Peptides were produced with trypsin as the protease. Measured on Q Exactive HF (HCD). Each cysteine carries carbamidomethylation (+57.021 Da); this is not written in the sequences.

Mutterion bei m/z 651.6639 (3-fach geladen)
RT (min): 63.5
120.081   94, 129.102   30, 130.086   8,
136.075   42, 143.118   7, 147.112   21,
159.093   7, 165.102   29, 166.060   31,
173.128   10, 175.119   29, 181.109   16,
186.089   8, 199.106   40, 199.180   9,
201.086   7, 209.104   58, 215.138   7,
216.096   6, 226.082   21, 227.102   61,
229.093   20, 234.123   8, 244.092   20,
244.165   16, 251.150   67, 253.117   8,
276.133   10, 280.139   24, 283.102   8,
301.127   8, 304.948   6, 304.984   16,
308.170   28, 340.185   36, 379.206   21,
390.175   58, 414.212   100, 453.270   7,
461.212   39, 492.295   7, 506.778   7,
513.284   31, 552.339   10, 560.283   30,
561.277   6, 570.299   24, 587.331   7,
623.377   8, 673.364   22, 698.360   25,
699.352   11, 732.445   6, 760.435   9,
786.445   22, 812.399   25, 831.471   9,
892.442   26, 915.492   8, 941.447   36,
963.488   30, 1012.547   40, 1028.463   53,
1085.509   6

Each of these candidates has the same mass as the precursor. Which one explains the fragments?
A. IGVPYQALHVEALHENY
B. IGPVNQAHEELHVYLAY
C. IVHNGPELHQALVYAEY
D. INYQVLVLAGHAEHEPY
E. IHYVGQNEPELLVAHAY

IHYVGQNEPELLVAHAY (E). Matching the b and y ions to the spectrum gives 0 for A, 1 for B, 0 for C, 0 for D and 16 for E.

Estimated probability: 99%
Interpreted peaks:
immonium Y	136.075
b2	251.150
y2	253.117
internal AHA	280.139
internal VAH	308.170
internal PEL	340.185
internal VAHA	379.206
y3	390.175
b3	414.212
internal PELL	453.270
y4	461.212
y9 2+	506.778
b4	513.284
internal PELLV	552.339
y5	560.283
b5	570.299
internal PELLVA	623.377
y6	673.364
b6	698.360
y7	786.445
b7	812.399
y8	915.492
b8	941.447
y9	1012.547